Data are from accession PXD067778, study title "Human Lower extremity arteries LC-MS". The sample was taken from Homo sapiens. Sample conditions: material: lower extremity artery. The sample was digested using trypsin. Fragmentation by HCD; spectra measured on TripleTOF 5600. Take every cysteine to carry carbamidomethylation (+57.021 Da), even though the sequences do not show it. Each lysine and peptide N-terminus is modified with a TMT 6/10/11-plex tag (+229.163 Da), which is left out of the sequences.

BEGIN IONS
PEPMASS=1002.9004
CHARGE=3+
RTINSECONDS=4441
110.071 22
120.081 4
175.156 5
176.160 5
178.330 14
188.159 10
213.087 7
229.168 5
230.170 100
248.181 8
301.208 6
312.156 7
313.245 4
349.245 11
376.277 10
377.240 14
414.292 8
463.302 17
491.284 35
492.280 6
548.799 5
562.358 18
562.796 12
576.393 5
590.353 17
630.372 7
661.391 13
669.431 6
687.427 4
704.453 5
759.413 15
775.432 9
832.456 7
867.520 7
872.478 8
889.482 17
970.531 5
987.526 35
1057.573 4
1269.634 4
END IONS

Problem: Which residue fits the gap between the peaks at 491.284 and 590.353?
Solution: Between the peaks lies a gap of 99.069, matching valine (V), for which the residue mass is 99.068.

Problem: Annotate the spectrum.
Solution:
376.277  y1 +K
576.393  y3 +IS
704.453  y4 +Q
867.520  y5 +Y
669.431  y7^2+ +KI
377.240  b1 +F
491.284  b2 +N
590.353  b3 +V
661.391  b4 +A
775.432  b5 +N
832.456  b6 +G
889.482  b7 +G
1057.573  b9 +PA
687.427  y4-NH3
349.245  a1
562.358  a3
213.087  PD internal
312.156  PDV internal
120.081  F immonium
230.170  cleaved tag

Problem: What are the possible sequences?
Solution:
- FNVANGGPAPDVVSDKIYQISK (confident)

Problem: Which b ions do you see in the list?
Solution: b1, b2, b3, b4, b5, b6, b7 and b9.